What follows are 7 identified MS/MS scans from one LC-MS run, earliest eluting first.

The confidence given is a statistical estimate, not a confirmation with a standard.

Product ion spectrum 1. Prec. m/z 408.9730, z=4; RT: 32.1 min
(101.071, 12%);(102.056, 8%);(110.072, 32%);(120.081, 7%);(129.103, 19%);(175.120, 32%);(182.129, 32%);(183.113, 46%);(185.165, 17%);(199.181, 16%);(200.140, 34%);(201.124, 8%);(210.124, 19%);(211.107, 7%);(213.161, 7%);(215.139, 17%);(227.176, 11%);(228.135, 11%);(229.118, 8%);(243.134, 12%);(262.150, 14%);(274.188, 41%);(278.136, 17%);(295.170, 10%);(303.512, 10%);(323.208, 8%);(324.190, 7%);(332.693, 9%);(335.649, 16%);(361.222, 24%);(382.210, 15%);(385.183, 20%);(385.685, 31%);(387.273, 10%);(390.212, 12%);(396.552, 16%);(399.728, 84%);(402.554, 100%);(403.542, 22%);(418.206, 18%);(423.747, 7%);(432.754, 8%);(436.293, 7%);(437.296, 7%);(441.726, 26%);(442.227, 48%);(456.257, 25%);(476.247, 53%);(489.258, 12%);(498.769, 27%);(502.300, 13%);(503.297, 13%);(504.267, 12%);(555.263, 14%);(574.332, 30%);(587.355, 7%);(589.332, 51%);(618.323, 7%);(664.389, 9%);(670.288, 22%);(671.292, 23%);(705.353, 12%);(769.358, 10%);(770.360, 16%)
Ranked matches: {"SLATPM(+15.99)VITNSDIVR": "highly likely, 90%"}
Mods: oxidation on M6
Share of listed intensity explained: 16%
Stretches of unproven order: S1-L2, A3-N10
Assigned peaks: y5 = 589.332; b2-H2O = 183.113; y2 = 274.188; y1 = 175.120; y4 = 502.300; y5 2+ = 295.170; y3 = 387.273; b2 = 201.124

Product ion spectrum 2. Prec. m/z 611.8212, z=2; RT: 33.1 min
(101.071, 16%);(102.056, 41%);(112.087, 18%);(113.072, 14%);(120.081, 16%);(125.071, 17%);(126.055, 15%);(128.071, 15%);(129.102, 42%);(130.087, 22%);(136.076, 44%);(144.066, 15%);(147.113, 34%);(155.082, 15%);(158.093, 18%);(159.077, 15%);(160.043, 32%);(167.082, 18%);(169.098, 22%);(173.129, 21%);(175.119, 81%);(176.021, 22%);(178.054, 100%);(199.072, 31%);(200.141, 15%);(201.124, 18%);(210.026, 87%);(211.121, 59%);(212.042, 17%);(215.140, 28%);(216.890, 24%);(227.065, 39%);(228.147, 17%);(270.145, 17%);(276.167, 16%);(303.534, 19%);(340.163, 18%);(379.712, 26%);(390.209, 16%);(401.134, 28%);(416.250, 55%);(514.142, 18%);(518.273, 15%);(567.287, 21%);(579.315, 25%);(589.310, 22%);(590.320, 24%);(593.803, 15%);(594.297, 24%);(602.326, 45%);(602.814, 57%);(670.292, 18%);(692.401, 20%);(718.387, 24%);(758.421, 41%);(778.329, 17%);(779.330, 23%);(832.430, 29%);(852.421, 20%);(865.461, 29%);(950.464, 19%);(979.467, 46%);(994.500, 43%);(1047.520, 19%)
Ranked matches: {"AREFSLQNTR via the M+1 peak": "almost certain, 99%"}
Mods: none
Share of listed intensity explained: 33%
Stretches of unproven order: A1-R2, S5-L6
Assigned peaks: y1 = 175.119; b2-NH3 = 211.121; parent-NH3 2+ = 602.814; parent-H2O 2+ = 602.326; y8 = 994.500; imm. E = 102.056; y7 = 865.461; b7 = 832.430; y6 = 718.387; y9-NH3 2+ = 567.287; b9 = 1047.520; b3-NH3 = 340.163; imm. R-NH3 = 112.087; y1-NH3 = 158.093; b2 = 228.147; imm. Q = 101.071; y2 = 276.167; y3 = 390.209; imm. F = 120.081; y4 = 518.273

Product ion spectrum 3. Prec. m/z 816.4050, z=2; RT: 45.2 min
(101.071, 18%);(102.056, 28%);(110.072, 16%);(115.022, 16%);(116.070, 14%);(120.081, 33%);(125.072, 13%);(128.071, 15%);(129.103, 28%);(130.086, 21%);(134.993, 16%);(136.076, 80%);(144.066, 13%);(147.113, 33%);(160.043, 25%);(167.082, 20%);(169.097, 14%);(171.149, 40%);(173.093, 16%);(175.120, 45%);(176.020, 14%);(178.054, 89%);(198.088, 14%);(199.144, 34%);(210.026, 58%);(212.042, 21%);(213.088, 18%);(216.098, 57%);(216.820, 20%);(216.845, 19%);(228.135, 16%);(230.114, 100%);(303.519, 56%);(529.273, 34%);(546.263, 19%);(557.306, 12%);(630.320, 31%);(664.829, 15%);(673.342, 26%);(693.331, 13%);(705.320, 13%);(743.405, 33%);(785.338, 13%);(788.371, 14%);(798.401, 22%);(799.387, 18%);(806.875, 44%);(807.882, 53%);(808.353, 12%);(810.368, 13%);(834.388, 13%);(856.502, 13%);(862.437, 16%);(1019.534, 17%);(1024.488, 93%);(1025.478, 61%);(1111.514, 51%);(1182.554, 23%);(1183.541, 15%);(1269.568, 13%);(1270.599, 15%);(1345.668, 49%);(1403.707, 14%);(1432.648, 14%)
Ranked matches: {"VVYSASPAYFGENAR via the M+1 peak": "almost certain, 99%"}
Mods: none
Share of listed intensity explained: 26%
Stretches of unproven order: Y3-S4, P7-Y9, G11-A14
Assigned peaks: y9 = 1024.488; imm. Y = 136.076; y10 = 1111.514; y1 = 175.120; a2 = 171.149; b2 = 199.144; imm. F = 120.081; imm. E = 102.056; y11 = 1182.554; y5 = 546.263; y13 = 1432.648; y6 = 693.331

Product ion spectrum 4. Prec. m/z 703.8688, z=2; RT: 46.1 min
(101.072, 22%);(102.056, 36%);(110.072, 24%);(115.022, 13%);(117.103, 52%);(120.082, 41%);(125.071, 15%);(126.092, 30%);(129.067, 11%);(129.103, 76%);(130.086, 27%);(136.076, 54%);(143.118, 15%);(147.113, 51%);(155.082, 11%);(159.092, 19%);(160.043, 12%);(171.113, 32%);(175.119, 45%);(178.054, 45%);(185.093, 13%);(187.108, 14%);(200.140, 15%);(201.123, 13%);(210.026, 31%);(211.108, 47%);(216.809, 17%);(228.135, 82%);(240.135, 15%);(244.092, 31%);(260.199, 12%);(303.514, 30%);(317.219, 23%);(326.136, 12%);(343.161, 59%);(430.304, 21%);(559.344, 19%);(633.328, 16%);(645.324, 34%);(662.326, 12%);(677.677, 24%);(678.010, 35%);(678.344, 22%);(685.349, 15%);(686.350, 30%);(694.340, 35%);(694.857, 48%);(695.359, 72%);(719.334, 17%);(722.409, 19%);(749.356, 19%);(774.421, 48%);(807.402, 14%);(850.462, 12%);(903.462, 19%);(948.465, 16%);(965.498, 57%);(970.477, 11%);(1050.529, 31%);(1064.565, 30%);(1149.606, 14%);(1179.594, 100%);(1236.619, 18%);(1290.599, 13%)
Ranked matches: {"(+42.01)-KSVFEPMQTGIK": "highly likely, 85%"}
Mods: acetylation on the N-terminus
Share of listed intensity explained: 30%
Stretches of unproven order: P6-T9
Assigned peaks: y1-H2O = 129.103; parent-NH3 2+ = 695.359; y1 = 147.113; y7 = 774.421; imm. F = 120.082; imm. E = 102.056; b1 = 171.113; y9 = 1050.529; y1-NH3 = 130.086; y3 = 317.219; imm. Q = 101.072; y8 = 903.462; y11 = 1236.619; b5 = 633.328; a1 = 143.118; b2-H2O = 240.135; y10 = 1149.606; y2 = 260.199

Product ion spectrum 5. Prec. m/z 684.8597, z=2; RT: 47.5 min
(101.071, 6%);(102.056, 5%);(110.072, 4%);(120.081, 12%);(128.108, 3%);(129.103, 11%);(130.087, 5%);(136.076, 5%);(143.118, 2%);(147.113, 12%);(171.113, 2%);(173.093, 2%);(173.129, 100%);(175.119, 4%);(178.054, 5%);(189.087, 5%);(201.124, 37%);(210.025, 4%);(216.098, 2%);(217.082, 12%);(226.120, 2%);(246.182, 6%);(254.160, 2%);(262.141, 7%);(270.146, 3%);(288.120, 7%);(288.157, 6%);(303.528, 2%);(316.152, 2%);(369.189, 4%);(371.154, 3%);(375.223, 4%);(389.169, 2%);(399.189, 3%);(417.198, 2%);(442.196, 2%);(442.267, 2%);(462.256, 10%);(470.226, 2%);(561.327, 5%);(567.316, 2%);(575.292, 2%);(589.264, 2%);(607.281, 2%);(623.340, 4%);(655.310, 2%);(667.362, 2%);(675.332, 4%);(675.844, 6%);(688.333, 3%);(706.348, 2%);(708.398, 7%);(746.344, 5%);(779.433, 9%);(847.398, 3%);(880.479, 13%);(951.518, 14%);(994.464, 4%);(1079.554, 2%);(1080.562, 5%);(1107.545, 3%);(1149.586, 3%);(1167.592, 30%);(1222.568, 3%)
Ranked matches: {"TVSEATAFVSEVK via the M+1 peak": "almost certain, 99%"}
Mods: none
Share of listed intensity explained: 76%
Stretches of unproven order: T1-V2
Assigned peaks: a2 = 173.129; b2 = 201.124; y11 = 1167.592; y9 = 951.518; y8 = 880.479; internal-SE = 217.082; y1 = 147.113; imm. F = 120.081; y1-H2O = 129.103; y4 = 462.256; y7 = 779.433; internal-SEA = 288.120; y6 = 708.398; parent-NH3 2+ = 675.844; b3 = 288.157; y2 = 246.182; y1-NH3 = 130.087; y10 = 1080.562; y5 = 561.327; internal-SE-CO = 189.087; imm. E = 102.056; y3 = 375.223; y11-H2O = 1149.586; b3-H2O = 270.146; b4-H2O = 399.189; b4 = 417.198; internal-SEAT = 389.169; b5-H2O = 470.226; y11-H2O 2+ = 575.292; internal-AT = 173.093; internal-VSE = 316.152

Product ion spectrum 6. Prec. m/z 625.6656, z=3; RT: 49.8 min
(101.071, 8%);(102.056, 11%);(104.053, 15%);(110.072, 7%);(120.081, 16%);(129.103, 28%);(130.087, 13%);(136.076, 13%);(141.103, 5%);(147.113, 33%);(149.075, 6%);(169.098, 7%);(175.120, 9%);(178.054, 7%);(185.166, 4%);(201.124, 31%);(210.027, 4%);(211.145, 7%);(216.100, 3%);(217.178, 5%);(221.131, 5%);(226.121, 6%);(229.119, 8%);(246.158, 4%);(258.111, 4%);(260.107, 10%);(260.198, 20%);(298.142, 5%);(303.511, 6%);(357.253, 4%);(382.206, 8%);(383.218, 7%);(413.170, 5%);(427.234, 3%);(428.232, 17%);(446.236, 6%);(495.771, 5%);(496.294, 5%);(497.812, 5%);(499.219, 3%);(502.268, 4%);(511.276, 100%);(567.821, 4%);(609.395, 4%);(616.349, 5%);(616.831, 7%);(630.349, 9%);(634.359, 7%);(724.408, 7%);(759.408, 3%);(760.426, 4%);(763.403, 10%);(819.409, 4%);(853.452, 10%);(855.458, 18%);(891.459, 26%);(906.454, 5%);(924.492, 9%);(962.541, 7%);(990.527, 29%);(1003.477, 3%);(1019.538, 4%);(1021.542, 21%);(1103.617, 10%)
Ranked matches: {"MQLEKFELPQSGEPIK via the M+1 peak": "highly likely, 90%"}
Mods: none
Share of listed intensity explained: 31%
Stretches of unproven order: M1-Q2, L3-E7, P9-Q10, S11-E13
Assigned peaks: y1 = 147.113; y1-H2O = 129.103; y2 = 260.198; y8 = 855.458; y8 2+ = 428.232; imm. F = 120.081; imm. M = 104.053; y1-NH3 = 130.087; imm. E = 102.056; b2 = 260.107; y6 = 630.349; imm. Q = 101.071; b7 = 906.454; y3 = 357.253; b8 = 1019.538; internal-PQSGE = 499.219

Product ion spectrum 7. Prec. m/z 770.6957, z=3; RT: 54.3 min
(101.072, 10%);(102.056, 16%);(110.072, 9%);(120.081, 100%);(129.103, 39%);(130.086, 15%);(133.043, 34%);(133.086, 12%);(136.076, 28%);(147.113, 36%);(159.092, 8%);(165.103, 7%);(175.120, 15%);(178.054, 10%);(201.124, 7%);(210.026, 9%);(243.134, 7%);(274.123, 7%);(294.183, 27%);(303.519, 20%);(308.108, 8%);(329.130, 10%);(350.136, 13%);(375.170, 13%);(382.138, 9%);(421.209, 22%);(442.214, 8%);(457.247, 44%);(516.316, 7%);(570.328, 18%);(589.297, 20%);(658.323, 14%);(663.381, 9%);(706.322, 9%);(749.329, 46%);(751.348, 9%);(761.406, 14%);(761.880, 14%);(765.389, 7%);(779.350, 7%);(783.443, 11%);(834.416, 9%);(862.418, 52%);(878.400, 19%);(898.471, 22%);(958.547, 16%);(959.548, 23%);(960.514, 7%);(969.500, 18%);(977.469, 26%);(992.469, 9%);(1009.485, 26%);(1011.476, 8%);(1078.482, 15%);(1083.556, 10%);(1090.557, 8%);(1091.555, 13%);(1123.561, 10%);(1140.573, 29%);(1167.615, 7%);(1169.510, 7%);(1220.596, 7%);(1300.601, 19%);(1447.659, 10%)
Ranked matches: {"KYEPAC(+57.02)IFC(+57.02)GNADNVIYFK via the M+1 peak": "almost certain, 99%"}
Mods: carbamidomethylation on C6 and carbamidomethylation on C9
Share of listed intensity explained: 67%
Stretches of unproven order: K1-E3, P4-A5, N14-V15
Assigned peaks: imm. F = 120.081; b7 = 862.418; b6 = 749.329; y3 = 457.247; y1-H2O = 129.103; y1 = 147.113; imm. C(cam) = 133.043; y10 = 1140.573; imm. Y = 136.076; y2 = 294.183; b8 = 1009.485; y7 = 898.471; b3 = 421.209; b5 = 589.297; y11 = 1300.601; y4 = 570.328; y8 = 969.500; imm. E = 102.056; y1-NH3 = 130.086; b6 2+ = 375.170; y6 = 783.443; internal-PAC(+57.02) = 329.130; y9 = 1083.556; y10-NH3 = 1123.561; y12 = 1447.659; b12 2+ = 706.322; a7 = 834.416; b8-NH3 = 992.469; internal-PAC(+57.02)I = 442.214; internal-FC(+57.02) = 308.108; b9 = 1169.510; internal-C(+57.02)I = 274.123

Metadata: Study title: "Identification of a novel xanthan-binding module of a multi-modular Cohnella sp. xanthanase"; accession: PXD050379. Species of origin: Cohnella sp. Experimental condition: strain: 56 VKM B-36720; genome: JAZDQE000000000; material: culture supernatant (secretome); extract: in-gel tryptic digest. Digest: trypsin. Mass spectrometer Q Exactive HF, fragmentation HCD.